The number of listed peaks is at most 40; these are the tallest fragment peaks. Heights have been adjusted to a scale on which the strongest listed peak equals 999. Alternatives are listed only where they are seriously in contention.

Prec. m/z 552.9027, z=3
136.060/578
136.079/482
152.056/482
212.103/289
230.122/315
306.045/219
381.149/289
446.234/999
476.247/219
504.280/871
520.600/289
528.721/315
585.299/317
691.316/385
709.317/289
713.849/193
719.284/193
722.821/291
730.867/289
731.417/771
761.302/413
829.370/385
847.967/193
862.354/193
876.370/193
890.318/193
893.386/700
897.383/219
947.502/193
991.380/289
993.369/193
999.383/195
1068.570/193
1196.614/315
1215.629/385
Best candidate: GAAGTQYDDSNMGQNK (60%); else none of these (40%)
Precursor neutral mass: 1655.686 Da
Peak labels:
446.234,y4
691.316,y6
893.386,y8
991.380,y9-NH3

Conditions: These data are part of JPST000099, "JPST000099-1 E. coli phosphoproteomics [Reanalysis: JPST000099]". This sample is of Escherichia coli origin. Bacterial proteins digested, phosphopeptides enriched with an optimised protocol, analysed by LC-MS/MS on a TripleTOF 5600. Sample conditions: extract: phosphopeptide enrichment. Cleavage enzyme: trypsin. MS/MS acquired on TripleTOF 5600.